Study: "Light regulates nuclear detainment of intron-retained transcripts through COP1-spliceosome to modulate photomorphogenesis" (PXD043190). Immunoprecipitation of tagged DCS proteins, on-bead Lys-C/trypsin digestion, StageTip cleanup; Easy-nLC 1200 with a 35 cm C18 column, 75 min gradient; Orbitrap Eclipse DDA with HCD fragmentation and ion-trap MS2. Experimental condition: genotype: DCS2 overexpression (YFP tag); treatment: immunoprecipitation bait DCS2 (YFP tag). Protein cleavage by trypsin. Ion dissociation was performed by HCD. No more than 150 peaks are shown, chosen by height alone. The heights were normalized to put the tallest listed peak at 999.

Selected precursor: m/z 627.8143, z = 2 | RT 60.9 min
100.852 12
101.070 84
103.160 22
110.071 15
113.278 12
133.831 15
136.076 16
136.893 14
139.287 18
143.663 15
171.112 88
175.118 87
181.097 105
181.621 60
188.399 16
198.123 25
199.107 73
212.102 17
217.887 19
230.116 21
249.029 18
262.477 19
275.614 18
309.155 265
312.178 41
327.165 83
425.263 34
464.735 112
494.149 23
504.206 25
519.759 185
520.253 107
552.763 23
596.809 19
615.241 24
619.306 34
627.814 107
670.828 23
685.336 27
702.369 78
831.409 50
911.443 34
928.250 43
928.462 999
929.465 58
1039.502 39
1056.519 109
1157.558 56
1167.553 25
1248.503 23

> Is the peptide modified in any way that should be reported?
No, nothing to report.

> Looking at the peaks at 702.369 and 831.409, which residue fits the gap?
Here the gap is 129.040, a match for glutamate (E) with its residue mass of 129.043.

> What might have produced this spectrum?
{"PTQPENYLHR": "99%"}

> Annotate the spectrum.
Q immonium	101.070
H immonium	110.071
Y immonium	136.076
a2	171.112
y1	175.118
b2-H2O	181.097
b2	199.107
b3-H2O	309.155
y2	312.178
b3	327.165
y3	425.263
y7++	464.735
internal PENY	504.206
y8-H2O++	519.759
y8-NH3++	520.253
precursor-NH3++	619.306
precursor++	627.814
y5-NH3	685.336
y5	702.369
y6	831.409
y7-NH3	911.443
y7	928.462
y7 13C	929.465
y8-NH3	1039.502
y8	1056.519
y9	1157.558

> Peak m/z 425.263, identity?
What appears at m/z 425.263 is y3, namely the last 3 residues (LHR), charge 1+.

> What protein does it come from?
Eukaryotic initiation factor 4A-1 (EIF4A1, P41376), residues 356 to 365; the same sequence is also encoded elsewhere (other genes: 7).

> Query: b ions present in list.
b2 and b3.

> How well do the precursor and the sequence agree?
Calculation gives m/z 627.8149, hence an error of -1.0 ppm.